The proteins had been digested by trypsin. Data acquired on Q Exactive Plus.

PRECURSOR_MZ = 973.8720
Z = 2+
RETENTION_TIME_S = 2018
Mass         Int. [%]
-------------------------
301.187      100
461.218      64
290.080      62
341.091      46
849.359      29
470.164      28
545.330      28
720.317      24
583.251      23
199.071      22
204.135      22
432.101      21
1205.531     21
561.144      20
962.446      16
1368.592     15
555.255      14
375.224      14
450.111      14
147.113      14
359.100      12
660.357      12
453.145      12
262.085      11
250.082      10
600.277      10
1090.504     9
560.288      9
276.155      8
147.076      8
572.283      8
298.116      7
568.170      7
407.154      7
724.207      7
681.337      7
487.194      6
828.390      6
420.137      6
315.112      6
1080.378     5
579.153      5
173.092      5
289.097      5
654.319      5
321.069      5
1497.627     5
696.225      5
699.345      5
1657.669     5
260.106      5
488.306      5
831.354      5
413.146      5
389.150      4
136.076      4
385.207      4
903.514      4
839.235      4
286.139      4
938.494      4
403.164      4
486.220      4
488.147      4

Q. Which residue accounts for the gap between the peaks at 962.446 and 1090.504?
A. Peak-to-peak difference 128.058; matches glutamine (Q), residue mass 128.059.

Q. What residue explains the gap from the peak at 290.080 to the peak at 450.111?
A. Gap 160.031: cysteine (C) with carbamidomethylation, residue mass 160.031.

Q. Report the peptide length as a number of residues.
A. Length: 15 residues.

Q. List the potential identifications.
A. EC[+57.0215]C[+57.0215]EYDQIEC[+57.0215]VC[+57.0215]PGK (0.99)

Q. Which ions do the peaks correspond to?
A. Y immonium (136.076), y1 (147.113), y2 (204.135), internal C[+57.0215]V (260.106), a2 (262.085), b2 (290.080), y3 (301.187), internal C[+57.0215]PG (315.112), internal C[+57.0215]C[+57.0215] (321.069), internal EC[+57.0215]V (389.150), internal IEC[+57.0215] (403.164), internal YDQ (407.154), internal C[+57.0215]VC[+57.0215] (420.137), b3-H2O (432.101), b3 (450.111), internal C[+57.0215]EY (453.145), y4 (461.218), internal DQIE (486.220), y5 (560.288), b4-H2O (561.144), internal C[+57.0215]EYD (568.170), b4 (579.153), y6 (720.317), b5-H2O (724.207), y7-H2O (831.354), b6-H2O (839.235), y7 (849.359), y8 (962.446), b8-H2O (1080.378), y9 (1090.504), y10 (1205.531), y11 (1368.592), y12 (1497.627), y13 (1657.669)

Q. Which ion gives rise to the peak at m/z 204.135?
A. The peak at m/z 204.135 is the ion y2, which here means the last 2 residues (GK), charge 1+.